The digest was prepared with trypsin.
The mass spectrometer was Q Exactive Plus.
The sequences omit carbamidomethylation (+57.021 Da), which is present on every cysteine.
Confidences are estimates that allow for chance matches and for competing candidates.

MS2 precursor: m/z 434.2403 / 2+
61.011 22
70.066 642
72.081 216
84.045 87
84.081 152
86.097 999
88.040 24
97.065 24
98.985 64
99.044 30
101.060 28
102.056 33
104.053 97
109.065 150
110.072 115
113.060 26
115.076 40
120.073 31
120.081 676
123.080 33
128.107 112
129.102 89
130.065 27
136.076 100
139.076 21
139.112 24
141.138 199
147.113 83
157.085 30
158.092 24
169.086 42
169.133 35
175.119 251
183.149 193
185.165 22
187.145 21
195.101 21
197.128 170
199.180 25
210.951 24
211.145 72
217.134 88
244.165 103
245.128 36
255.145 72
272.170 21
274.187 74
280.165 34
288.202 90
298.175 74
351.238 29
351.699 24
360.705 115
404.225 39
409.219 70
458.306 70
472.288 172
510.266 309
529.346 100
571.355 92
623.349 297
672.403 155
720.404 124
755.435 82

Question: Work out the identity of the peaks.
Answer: 175.119 y1; 409.219 y3; 510.266 y4; 623.349 y5; 720.404 y6; 360.705 y6²⁺; 245.128 b2; 158.092 y1-NH3; 351.699 y6-H2O²⁺; 217.134 a2; 183.149 PL-CO internal; 211.145 PL internal; 70.066 Imm-P; 86.097 Imm-L/I; 120.081 Imm-F

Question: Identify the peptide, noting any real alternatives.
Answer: FPLTSFR
How sure: 98%